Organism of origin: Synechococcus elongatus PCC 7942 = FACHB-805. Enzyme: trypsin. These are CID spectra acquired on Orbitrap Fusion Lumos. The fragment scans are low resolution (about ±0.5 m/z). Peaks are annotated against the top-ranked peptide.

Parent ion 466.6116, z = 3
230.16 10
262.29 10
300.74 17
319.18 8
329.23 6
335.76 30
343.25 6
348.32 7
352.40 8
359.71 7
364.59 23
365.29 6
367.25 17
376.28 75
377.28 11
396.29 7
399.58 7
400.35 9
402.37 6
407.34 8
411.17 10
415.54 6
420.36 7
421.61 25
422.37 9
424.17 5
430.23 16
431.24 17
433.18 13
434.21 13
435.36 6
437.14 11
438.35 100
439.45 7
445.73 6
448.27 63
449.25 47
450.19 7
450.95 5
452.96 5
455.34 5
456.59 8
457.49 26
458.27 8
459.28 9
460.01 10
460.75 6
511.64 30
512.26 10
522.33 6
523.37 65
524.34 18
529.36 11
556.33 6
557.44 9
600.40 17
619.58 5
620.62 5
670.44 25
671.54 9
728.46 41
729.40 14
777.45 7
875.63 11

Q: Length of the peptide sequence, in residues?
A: Number of residues: 8.

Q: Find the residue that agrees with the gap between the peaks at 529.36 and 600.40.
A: That is a gap of 71.04, so it matches alanine (A) (residue mass 71.04).

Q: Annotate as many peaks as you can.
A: 376.28 -> y1; 523.37 -> y2; 262.29 -> y2++; 670.44 -> y3; 335.76 -> y3++; 529.36 -> b3; 600.40 -> b4; 300.74 -> b4++; 728.46 -> b5; 875.63 -> b6; 438.35 -> b6++; 511.64 -> b7++; 377.28 -> y1 13C; 524.34 -> y2 13C; 671.54 -> y3 13C; 729.40 -> b5 13C

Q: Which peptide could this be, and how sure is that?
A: [TMT6plex]-DLAAQFFK[TMT6plex] - confident

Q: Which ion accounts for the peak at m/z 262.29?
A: m/z 262.29 represents y2++, namely the last 2 residues (FK), charge 2+.

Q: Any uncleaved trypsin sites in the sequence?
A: The peptide contains none.

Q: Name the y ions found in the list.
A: y1, y2 and y3.